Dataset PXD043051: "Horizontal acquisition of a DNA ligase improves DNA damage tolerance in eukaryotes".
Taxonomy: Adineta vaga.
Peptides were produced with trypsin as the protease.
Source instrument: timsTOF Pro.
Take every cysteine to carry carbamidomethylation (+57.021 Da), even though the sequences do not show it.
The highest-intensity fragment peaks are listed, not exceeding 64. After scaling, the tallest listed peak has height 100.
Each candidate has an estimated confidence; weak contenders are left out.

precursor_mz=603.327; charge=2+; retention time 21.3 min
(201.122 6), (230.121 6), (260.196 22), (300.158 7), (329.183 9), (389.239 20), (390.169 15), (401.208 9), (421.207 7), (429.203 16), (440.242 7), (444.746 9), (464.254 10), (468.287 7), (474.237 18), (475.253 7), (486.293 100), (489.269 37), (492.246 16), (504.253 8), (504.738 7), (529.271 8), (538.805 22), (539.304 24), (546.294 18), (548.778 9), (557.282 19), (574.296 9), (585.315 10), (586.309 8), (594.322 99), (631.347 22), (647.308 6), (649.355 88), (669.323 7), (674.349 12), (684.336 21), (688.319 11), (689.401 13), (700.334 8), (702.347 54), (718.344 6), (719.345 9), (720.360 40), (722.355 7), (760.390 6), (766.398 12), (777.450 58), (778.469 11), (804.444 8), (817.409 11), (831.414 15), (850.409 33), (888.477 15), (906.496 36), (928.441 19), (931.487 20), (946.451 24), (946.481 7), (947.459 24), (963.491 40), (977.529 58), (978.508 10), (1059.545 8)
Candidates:
- EVAEKYPEIK [0.99]
Mods: none; Molecular formula: C55H88N12O18; Calculated mass: 1204.6340 Da; Matched intensity: 68%; Residues whose order the peaks leave open: none
What each peak is: 201.122 is a2 | 260.196 is y2 | 300.158 is b3 | 329.183 is internal-AEK | 389.239 is y3 | 390.169 is internal-YPE | 421.207 is internal-EKY | 429.203 is b4 | 444.746 is y7-H2O 2+ | 468.287 is y4-H2O | 486.293 is y4 | 489.269 is y8 2+ | 492.246 is internal-AEKY | 538.805 is y9 2+ | 539.304 is y9 2+ M+1 | 594.322 is p-H2O 2+ | 631.347 is y5-H2O | 649.355 is y5 | 702.347 is b6-H2O | 720.360 is b6 | 777.450 is y6 | 817.409 is b7 | 888.477 is y7-H2O | 906.496 is y7 | 928.441 is b8-H2O | 946.451 is b8 | 947.459 is b8 M+1 | 977.529 is y8 | 1059.545 is b9